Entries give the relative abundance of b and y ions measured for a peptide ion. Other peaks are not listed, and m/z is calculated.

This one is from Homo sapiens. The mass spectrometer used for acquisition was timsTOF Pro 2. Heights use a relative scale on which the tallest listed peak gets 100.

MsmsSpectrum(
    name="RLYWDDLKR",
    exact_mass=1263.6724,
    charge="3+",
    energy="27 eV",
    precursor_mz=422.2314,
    msms=[(152.111,4,"y2 2+"),(270.192,59,"b2"),(303.214,50,"y2"),(310.171,37,"b4 2+"),(323.680,43,"y5 2+"),(416.298,100,"y3"),(433.256,65,"b3"),(531.325,52,"y4"),(554.793,31,"y8 2+"),(619.335,41,"b4"),(646.352,98,"y5"),(734.362,47,"b5"),(832.431,50,"y6"),(849.389,28,"b6"),(995.495,26,"y7")]
)

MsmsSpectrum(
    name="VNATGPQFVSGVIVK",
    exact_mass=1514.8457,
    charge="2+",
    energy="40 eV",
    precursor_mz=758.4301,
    msms=[(214.119,18,"b2"),(246.181,19,"y2"),(285.156,28,"b3"),(359.265,21,"y3"),(386.203,19,"b4"),(443.225,29,"b5"),(458.334,24,"y4"),(515.355,28,"y5"),(602.387,100,"y6"),(668.336,39,"b7"),(701.456,28,"y7"),(815.405,12,"b8"),(848.524,28,"y8"),(914.473,30,"b9"),(976.583,22,"y9"),(1073.635,14,"y10"),(1130.657,58,"y11"),(1157.595,15,"b12"),(1231.704,34,"y12"),(1270.679,23,"b13"),(1302.742,21,"y13")]
)

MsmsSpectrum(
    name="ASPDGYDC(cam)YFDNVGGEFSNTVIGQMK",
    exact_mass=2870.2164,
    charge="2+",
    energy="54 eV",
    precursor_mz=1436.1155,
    msms=[(406.212,83,"y3"),(463.233,41,"y4"),(576.317,37,"y5"),(675.386,40,"y6"),(776.433,7,"y7"),(890.476,38,"y8"),(977.508,7,"y9"),(1029.362,100,"b9"),(1176.430,38,"b10"),(1291.457,33,"b11"),(1504.568,39,"b13")]
)

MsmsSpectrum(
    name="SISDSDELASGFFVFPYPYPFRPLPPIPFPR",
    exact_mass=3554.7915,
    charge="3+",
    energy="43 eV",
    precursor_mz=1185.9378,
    msms=[(403.182,69,"b4"),(412.245,100,"y7 2+"),(516.293,25,"y4"),(717.424,48,"y12 2+"),(734.284,57,"b7"),(847.368,45,"b8"),(847.482,55,"y14 2+"),(918.405,40,"b9"),(977.541,35,"y16 2+"),(1005.437,31,"b10"),(1033.619,25,"y9"),(1051.075,81,"y17 2+"),(1174.143,46,"y19 2+"),(1189.720,17,"y10"),(1247.677,54,"y20 2+"),(1319.704,53,"y22 2+"),(1355.223,42,"y23 2+"),(1367.165,54,"b24 2+"),(1411.765,30,"y24 2+"),(1678.345,12,"y29 2+")]
)

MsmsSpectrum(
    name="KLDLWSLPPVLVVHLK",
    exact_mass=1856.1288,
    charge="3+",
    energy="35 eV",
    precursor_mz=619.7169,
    msms=[(357.213,25,"b3"),(397.256,43,"y3"),(452.803,27,"y8 2+"),(470.297,22,"b4"),(496.324,30,"y4"),(501.329,100,"y9 2+"),(595.393,54,"y5"),(656.377,22,"b5"),(708.477,36,"y6"),(743.409,46,"b6"),(807.545,43,"y7"),(856.493,83,"b7"),(904.598,52,"y8"),(953.545,18,"b8"),(1001.651,62,"y9"),(1114.735,28,"y10"),(1149.667,4,"b10"),(1201.767,18,"y11")]
)

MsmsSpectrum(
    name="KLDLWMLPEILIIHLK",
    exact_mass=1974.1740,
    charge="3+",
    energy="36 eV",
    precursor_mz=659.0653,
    msms=[(357.213,37,"b3"),(368.758,68,"y6 2+"),(397.256,56,"y3"),(470.297,59,"b4"),(510.340,81,"y4"),(538.347,84,"y9 2+"),(620.344,26,"b10 2+"),(623.424,32,"y5"),(656.377,50,"b5"),(736.508,41,"y6"),(753.449,38,"y12 2+"),(787.417,18,"b6"),(849.592,52,"y7"),(858.500,46,"b14 2+"),(900.501,100,"b7"),(978.635,63,"y8"),(1075.687,21,"y9"),(1126.597,25,"b9"),(1239.681,30,"b10")]
)

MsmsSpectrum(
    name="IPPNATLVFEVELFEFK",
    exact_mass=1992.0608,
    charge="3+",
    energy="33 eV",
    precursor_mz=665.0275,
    msms=[(294.181,42,"y2"),(423.224,25,"y3"),(456.247,36,"y7 2+"),(493.277,21,"b5"),(570.292,73,"y4"),(594.325,23,"b6"),(683.376,65,"y5"),(707.409,42,"b7"),(806.477,100,"b8"),(812.419,50,"y6"),(891.969,26,"y15 2+"),(911.487,34,"y7"),(953.545,28,"b9"),(1040.530,36,"y8"),(1082.588,36,"b10"),(1187.598,52,"y9"),(1286.667,9,"y10"),(1310.699,23,"b12"),(1399.751,19,"y11"),(1571.836,5,"y13")]
)

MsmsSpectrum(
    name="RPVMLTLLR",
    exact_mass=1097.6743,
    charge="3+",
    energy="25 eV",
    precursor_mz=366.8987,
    msms=[(288.203,50,"y2"),(353.230,59,"b3"),(401.287,46,"y3"),(423.267,6,"y7 2+"),(484.270,100,"b4"),(502.335,59,"y4"),(615.419,93,"y5"),(746.459,58,"y6")]
)

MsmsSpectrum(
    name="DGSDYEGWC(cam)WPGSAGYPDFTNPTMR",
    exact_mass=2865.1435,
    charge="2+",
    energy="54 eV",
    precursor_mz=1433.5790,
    msms=[(375.115,65,"b4"),(504.260,76,"y4"),(538.178,55,"b5"),(618.303,100,"y5"),(667.221,60,"b6"),(719.350,49,"y6"),(724.242,76,"b7"),(866.419,10,"y7"),(910.321,41,"b8"),(1070.352,55,"b9"),(1078.499,30,"y9"),(1241.562,38,"y10"),(1256.431,60,"b10"),(1298.583,65,"y11"),(1353.484,68,"b11"),(1369.620,20,"y12"),(1456.653,41,"y13"),(1497.538,35,"b13"),(1513.674,33,"y14"),(1610.727,21,"y15")]
)